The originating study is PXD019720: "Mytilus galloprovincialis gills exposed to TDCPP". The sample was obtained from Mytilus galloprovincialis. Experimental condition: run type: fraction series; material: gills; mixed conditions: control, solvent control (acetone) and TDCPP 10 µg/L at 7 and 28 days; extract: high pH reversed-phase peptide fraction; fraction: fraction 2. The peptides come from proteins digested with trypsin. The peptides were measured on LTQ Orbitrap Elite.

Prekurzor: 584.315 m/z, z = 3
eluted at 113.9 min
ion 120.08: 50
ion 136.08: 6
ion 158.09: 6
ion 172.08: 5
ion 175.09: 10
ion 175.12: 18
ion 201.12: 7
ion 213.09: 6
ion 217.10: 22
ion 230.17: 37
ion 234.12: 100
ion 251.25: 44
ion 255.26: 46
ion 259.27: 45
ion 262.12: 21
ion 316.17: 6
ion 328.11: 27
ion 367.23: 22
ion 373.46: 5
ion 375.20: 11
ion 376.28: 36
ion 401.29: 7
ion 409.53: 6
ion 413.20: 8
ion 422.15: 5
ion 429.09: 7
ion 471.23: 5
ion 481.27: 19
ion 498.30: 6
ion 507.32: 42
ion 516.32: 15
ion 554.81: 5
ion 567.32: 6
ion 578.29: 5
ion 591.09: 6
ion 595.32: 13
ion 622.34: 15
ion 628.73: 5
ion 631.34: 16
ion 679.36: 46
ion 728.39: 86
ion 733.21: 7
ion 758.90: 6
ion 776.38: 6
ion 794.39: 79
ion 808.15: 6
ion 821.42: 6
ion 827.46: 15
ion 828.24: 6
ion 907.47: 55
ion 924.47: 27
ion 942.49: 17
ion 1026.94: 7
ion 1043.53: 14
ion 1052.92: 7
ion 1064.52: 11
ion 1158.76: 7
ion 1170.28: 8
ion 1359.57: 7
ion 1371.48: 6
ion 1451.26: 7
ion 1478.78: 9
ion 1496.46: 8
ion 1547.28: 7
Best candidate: [TMT6plex]-HNNLTDVPDDILR
Assignment confidence: 0.99
Mods: a TMT 6/10/11-plex tag on the N-terminus | Molecular formula: C72[13C]4H124N21[15N]O25 | Calculated mass: 1749.9213 Da | Bond coverage: 11 of 12 | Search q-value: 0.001 | From protein: Protein scribble (MGAL_10B017884, A0A8B6BT87) | Organism: Mytilus galloprovincialis | Precursor neutral mass: 1749.923 Da
Annotated peaks: y1-NH3 158.09; y1 175.12; cleaved tag 230.17; int(PDD) 328.11; b1 367.23; y3 401.29; int(TDVP) 413.20; b2 481.27; y4-H2O 498.30; y4 516.32; a3 567.32; b3-NH3 578.29; b3 595.32; y5 631.34; y6 728.39; y7 827.46; b6 924.47; y8 942.49; y9 1043.53